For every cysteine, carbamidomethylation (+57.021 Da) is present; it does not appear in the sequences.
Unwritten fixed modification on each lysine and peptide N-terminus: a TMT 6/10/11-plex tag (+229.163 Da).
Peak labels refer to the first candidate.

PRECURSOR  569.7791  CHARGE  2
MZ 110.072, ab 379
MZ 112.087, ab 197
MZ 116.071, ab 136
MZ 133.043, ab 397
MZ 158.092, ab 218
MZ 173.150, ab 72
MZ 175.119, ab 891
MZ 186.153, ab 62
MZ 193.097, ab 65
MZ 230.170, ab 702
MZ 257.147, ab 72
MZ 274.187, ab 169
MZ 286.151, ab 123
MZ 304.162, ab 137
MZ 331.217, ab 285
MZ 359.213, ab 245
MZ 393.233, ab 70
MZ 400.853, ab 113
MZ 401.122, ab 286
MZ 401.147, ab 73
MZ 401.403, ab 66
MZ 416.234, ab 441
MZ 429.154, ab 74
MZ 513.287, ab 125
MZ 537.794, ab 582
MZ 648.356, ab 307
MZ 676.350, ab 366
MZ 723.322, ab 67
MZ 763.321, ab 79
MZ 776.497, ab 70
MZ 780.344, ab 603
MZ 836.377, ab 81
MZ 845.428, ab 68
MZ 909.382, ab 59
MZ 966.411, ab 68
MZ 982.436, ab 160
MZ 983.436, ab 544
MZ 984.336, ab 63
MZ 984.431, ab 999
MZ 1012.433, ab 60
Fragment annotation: [(175.119, "y1"), (723.322, "y5"), (780.344, "y6"), (359.213, "b1"), (416.234, "b2"), (513.287, "b3"), (676.350, "b4"), (836.377, "b5"), (158.092, "y1-NH3"), (286.151, "y2-NH3"), (763.321, "y6-NH3"), (331.217, "a1"), (648.356, "a4"), (112.087, "imm(R-NH3)"), (133.043, "imm(C(cam))"), (230.170, "whole tag")]
Peptide: EGPYCQR - 99%
Mods: only the fixed ones | Calculated monoisotopic mass: 1137.5440 Da | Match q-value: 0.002 | Observed mass: 1137.544 Da

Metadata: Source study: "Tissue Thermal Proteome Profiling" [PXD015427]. Sample from Rattus norvegicus. Digest: trypsin. Peptides were fragmented with HCD and the spectra were recorded on Q Exactive.